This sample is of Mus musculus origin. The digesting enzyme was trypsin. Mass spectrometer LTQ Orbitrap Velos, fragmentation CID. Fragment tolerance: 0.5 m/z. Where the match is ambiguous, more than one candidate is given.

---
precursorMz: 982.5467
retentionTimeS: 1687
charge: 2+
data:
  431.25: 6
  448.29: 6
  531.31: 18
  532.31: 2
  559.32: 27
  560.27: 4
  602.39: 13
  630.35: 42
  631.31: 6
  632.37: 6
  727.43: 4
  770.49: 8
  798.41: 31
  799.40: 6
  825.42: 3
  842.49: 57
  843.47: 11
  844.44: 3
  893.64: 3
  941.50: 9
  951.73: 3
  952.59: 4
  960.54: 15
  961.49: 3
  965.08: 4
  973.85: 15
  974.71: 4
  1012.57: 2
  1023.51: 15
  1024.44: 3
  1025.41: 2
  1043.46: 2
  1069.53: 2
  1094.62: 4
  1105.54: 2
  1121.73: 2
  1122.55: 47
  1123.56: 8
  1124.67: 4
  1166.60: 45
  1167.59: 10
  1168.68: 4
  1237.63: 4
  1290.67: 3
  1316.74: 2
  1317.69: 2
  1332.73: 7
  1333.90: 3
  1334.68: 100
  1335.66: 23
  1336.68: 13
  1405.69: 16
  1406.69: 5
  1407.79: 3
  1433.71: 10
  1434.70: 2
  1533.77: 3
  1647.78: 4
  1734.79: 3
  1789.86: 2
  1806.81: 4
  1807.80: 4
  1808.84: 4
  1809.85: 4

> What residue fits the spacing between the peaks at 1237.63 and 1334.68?
The gap equals 97.05 and corresponds to proline (P), which has a residue mass of 97.05.

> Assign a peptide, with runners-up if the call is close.
(+229.16)-SNQAPAPGAVPITPSTAR (confidence 99%)

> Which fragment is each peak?
y14 (1334.68), y8 (842.49), b10 (1122.55), y12 (1166.60), b4 (630.35), b6 (798.41), b3 (559.32), y14 isotope (1335.66), a3 or y5 (531.31), y15 (1405.69), b9 (1023.51), precursor-H2O++ (973.85), a4 (602.39), y8 isotope (843.47), y12 isotope (1167.59), b13 (1433.71), y9 (941.50), b10 isotope (1123.56), a6 (770.49), b12 (1332.73), y6 (632.37), b4 isotope (631.31), b2 (431.25), b6 isotope (799.40), y15 isotope (1406.69), y13 (1237.63), a10 (1094.62), b8 (952.59), b3 isotope (560.27), y17 (1647.78), b9 isotope (1024.44), y8-NH3 (825.42), y16 (1533.77), b12 isotope (1333.90), b10-NH3 (1105.54), y11 (1069.53), y10 (1012.57), b13 isotope (1434.70), b17 (1789.86), y14-H2O (1316.74)